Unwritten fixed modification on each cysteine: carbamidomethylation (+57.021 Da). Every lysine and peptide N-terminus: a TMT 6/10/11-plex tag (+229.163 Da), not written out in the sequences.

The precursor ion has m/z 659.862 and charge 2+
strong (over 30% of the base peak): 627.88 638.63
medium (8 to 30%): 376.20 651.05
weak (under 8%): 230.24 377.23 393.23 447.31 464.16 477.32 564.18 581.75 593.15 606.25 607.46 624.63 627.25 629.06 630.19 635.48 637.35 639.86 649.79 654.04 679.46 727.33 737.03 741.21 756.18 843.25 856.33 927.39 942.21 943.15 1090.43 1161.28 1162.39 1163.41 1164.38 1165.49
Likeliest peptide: FSINT[+79.9663]AK (about even) or YALT[+79.9663]GQK (less likely) or FS[+79.9663]INTAK (less likely)
Measured neutral mass: 1317.709 Da
Labelled peaks under the best match:
627.88	y3
651.05	p-18^2
376.20	y1
629.06	y3 iso1
943.15	b6
942.21	y6
447.31	y2
464.16	b2

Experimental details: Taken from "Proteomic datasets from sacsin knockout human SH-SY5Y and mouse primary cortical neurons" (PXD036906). The sample is from Mus musculus. Proteins were digested with trypsin. Dissociation method: CID. Fragments were measured at unit resolution, so match them within 0.5 m/z.